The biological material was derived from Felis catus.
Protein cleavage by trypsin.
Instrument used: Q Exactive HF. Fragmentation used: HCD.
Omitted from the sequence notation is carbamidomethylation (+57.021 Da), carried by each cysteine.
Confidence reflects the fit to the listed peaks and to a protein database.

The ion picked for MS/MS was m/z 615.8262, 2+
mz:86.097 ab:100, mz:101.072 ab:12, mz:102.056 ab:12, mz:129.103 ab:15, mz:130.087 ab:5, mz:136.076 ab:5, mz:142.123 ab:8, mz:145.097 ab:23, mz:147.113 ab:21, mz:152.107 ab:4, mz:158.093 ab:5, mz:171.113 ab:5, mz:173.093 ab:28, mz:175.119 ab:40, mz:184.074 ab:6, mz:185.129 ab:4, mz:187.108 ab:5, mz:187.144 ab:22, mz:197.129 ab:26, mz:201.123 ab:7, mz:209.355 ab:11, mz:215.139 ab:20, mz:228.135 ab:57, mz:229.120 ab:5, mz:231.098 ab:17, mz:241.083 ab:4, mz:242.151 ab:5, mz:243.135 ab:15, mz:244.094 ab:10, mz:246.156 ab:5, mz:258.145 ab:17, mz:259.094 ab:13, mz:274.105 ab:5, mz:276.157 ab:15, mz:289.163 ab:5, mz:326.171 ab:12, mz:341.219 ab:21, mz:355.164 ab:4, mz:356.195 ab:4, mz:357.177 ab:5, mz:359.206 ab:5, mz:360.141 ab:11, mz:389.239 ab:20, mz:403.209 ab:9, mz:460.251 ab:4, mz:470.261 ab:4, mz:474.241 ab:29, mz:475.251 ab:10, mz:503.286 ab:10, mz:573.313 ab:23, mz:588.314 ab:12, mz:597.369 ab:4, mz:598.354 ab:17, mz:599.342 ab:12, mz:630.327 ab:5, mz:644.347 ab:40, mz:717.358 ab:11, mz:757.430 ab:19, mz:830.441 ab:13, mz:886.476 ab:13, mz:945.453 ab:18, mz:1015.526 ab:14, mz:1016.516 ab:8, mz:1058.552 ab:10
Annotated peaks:
175.119 → y1 +R
359.206 → y3 +PS
460.251 → y4 +T
588.314 → y5 +Q
717.358 → y6 +E
830.441 → y7 +L
945.453 → y8 +D
1058.552 → y9 +L
173.093 → b2 +TA
158.093 → y1-17
145.097 → a2
86.097 → imm. L/I
101.072 → imm. Q
102.056 → imm. E
Peptide call: TALDLEQTPSR
ID confidence: almost certain, 99%
PTMs: none
Chemical formula: C51H87N15O20
Theoretical neutral mass: 1229.6252 Da
Mass error: +10.3 ppm
Explained intensity: 32%
Backbone bonds with an ion: 8 of 10
Protein: PROP1-like PPR domain-containing protein (LRPPRC, A0ABI7XU63)
Location: 1139-1149
Species: Felis catus
Observed mass: 1229.638 Da
Residues whose order the peaks leave open: T1-A2, P9-S10
Likely also present: LTEELAVANNR (2+), giving b2 215.139, y2 289.163, y3 403.209, y4 474.241, y5 573.313, y6 644.347, y7 757.430, y8 886.476, y9 1015.526